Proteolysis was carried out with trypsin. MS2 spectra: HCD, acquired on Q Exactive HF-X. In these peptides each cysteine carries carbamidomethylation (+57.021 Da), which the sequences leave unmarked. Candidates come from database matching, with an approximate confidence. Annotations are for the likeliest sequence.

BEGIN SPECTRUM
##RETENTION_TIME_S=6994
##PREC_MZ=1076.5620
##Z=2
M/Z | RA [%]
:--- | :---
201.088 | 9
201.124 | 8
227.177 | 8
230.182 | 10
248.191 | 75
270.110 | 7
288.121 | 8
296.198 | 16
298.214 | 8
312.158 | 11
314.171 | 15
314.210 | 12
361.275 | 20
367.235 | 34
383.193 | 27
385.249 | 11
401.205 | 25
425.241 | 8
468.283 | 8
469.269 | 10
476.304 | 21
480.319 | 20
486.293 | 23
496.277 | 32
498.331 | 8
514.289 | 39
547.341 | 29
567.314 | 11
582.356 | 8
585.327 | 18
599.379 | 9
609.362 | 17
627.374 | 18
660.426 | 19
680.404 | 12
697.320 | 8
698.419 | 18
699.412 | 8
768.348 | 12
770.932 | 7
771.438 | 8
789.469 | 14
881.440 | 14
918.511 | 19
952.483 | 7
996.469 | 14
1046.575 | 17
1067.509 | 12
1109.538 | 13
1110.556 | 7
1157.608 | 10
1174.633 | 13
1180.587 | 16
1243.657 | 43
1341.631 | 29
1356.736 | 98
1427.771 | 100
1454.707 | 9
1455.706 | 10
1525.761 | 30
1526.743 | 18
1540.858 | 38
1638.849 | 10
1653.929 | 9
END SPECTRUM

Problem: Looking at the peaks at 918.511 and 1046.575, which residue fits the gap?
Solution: The two peaks differ by 128.064; this matches glutamine (Q), residue mass 128.059.

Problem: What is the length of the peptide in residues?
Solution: 19 residues in total.

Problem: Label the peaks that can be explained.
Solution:
248.191 y2 +PK[+4.0251]
361.275 y3 +L
476.304 y4 +D
547.341 y5 +A
660.426 y6 +L
789.469 y7 +E
918.511 y8 +E
1046.575 y9 +Q
1174.633 y10 +Q
1341.631 y11 +S[+79.9663]
1454.707 y12 +L
1525.761 y13 +A
1638.849 y14 +L
314.171 b3 +LAE
401.205 b4 +S
514.289 b5 +L
627.374 b6 +L
698.419 b7 +A
230.182 y2-H2O
1157.608 y10-NH3
1243.657 y11-H3PO4
1356.736 y12-H3PO4
1427.771 y13-H3PO4
1540.858 y14-H3PO4
770.932 y14-H3PO4^2
1653.929 y15-H3PO4
383.193 b4-H2O
496.277 b5-H2O
609.362 b6-H2O
680.404 b7-H2O
486.293 a5
599.379 a6
201.088 int AE
201.124 int SL
227.177 int LL
270.110 int AES-H2O
288.121 int AES
296.198 int SLL-H2O
298.214 int LLA
314.210 int SLL
385.249 int SLLA
771.438 y14-H3PO4^2 M+1
1455.706 y12 M+1

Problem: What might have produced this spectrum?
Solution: LAESLLALS[+79.9663]QQEELADLPK[+4.0251] - 99%

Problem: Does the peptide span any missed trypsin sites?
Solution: None present.

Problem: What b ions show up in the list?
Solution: b3, b4, b5, b6 and b7.